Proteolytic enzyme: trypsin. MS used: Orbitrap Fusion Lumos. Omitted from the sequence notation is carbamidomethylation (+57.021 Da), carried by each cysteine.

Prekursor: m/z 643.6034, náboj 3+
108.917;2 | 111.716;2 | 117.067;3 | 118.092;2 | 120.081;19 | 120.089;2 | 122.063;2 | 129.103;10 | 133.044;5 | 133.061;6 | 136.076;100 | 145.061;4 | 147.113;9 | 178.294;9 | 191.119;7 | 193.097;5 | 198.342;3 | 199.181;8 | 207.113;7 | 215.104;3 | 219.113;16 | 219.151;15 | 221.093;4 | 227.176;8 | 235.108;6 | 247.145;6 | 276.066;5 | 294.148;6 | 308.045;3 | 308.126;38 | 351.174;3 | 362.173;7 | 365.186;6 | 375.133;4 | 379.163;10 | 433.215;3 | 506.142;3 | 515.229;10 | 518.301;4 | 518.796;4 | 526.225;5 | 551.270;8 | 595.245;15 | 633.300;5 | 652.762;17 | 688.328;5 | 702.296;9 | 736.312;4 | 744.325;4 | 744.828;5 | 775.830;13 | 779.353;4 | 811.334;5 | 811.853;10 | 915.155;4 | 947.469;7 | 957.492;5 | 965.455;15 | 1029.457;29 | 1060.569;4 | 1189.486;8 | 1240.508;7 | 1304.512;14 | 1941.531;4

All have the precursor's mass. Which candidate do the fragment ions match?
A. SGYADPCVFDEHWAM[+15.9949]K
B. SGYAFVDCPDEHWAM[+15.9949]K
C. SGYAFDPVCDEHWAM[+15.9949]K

B
Compare the matched b and y ions: 10 for A, 18 for B and 12 for C.

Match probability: 0.99
Peak annotations: 136.076 (immonium Y); 308.126 (b3); 1029.457 (y8); 120.081 (immonium F); 652.762 (y10^2); 219.113 (internal-AF); 965.455 (y8-CH4SO); 595.245 (y9^2); 219.151 (internal-FV-CO); 1304.512 (y10); 775.830 (y12^2); 379.163 (b4); 129.103 (y1-H2O); 515.229 (y8^2); 702.296 (y11^2); 147.113 (y1); 1189.486 (y9); 551.270 (y4); 362.173 (internal-FVD); 191.119 (internal-AF-CO); 207.113 (internal-YA-CO); 1240.508 (y10-CH4SO); 247.145 (internal-FV); 365.186 (y3); 235.108 (internal-YA); 294.148 (y2); 276.066 (internal-DC); 133.044 (immonium C(cam)); 688.328 (y5); 811.334 (y13^2); 526.225 (b5); 193.097 (internal-GY-CO); 145.061 (b2); 779.353 (y13-CH4SO^2); 736.312 (internal-PDEHWA); 375.133 (internal-VDC); 221.093 (internal-GY); 215.104 (internal-VD); 117.067 (a2)